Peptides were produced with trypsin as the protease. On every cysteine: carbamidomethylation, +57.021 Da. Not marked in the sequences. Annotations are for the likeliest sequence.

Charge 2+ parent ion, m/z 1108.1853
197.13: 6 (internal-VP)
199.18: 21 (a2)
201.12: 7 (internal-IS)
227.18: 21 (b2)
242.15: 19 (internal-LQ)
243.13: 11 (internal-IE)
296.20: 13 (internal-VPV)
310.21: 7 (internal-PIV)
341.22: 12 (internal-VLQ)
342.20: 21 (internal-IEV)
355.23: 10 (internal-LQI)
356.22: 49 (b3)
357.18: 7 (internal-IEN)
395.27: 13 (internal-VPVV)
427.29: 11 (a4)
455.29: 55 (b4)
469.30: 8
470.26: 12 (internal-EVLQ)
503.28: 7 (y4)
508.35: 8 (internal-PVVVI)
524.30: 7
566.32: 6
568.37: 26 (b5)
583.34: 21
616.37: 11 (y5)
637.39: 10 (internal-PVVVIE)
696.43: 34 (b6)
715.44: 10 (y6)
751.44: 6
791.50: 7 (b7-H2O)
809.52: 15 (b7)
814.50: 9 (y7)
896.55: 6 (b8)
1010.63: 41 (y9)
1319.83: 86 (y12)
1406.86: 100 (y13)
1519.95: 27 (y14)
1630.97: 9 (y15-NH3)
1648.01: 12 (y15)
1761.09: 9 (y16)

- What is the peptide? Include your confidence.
  IIEVLQISPIVPVVVIENIK - 99%

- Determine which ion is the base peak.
  It is y13 at m/z 1406.86: the last 13 residues (SPIVPVVVIENIK), charge 1+.

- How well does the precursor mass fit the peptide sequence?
  Calculated m/z 1108.1874 implies an error of -1.9 ppm.